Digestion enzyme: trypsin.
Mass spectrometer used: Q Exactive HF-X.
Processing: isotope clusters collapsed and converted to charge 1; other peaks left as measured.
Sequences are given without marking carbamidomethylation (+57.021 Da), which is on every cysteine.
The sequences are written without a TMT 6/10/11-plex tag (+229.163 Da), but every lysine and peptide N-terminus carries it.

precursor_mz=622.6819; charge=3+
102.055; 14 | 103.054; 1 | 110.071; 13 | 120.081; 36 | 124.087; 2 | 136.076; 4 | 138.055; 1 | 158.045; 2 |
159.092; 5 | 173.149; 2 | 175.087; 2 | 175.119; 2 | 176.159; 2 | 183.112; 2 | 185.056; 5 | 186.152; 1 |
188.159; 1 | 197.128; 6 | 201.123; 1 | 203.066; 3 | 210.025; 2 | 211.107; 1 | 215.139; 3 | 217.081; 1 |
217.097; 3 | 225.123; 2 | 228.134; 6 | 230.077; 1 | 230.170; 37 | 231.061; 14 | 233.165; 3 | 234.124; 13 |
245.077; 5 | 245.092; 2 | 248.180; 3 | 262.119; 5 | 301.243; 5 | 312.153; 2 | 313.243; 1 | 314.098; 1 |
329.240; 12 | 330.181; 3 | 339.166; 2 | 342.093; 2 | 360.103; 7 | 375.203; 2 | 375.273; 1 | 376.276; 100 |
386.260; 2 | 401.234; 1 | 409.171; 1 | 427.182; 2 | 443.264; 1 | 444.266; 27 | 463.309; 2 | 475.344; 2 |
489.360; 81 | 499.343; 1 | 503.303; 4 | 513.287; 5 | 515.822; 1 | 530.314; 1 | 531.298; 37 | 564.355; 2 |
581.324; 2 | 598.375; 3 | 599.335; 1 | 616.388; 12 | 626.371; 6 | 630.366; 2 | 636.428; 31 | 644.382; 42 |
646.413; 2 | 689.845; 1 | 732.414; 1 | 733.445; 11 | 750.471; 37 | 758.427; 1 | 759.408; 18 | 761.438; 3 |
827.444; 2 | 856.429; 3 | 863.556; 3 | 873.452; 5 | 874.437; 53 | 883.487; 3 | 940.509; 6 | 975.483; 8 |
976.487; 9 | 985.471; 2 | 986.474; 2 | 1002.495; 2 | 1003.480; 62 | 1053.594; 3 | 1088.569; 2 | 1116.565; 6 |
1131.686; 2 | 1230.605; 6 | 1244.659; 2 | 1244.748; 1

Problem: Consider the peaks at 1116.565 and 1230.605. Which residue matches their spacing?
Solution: That is a gap of 114.040, so it matches asparagine (N) (residue mass 114.043).

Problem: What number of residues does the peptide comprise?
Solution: Number of residues: 12.

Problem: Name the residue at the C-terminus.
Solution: K, that is, lysine.

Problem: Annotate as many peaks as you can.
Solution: 376.276 (y1), 489.360 (y2), 636.428 (y3), 750.471 (y4), 863.556 (y5), 329.240 (b1), 444.266 (b2), 531.298 (b3), 644.382 (b4), 759.408 (b5), 874.437 (b6), 1003.480 (b7), 1116.565 (b8), 1230.605 (b9), 733.445 (y4-NH3), 513.287 (b3-H2O), 626.371 (b4-H2O), 856.429 (b6-H2O), 985.471 (b7-H2O), 301.243 (a1), 503.303 (a3), 616.388 (a4), 975.483 (a7), 1088.569 (a8), 183.112 (internal SL-H2O), 185.056 (internal DS-H2O), 201.123 (internal SL), 203.066 (internal DS), 217.081 (internal DE-CO), 228.134 (internal IN), 231.061 (internal N[Deamidated]D), 234.124 (internal NF-CO), 245.077 (internal DE), 262.119 (internal NF), 342.093 (internal N[Deamidated]DE-H2O), 360.103 (internal N[Deamidated]DE), 375.203 (internal INF), 102.055 (imm(E)), 120.081 (imm(F)), 230.170 (tag ion), 976.487 (a7 M+1)

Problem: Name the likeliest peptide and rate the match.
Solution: VDSLN[Deamidated]DEINFLK
How sure: near certain

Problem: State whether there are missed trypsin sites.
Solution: No, none.

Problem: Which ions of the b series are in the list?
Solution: b1, b2, b3, b4, b5, b6, b7, b8 and b9.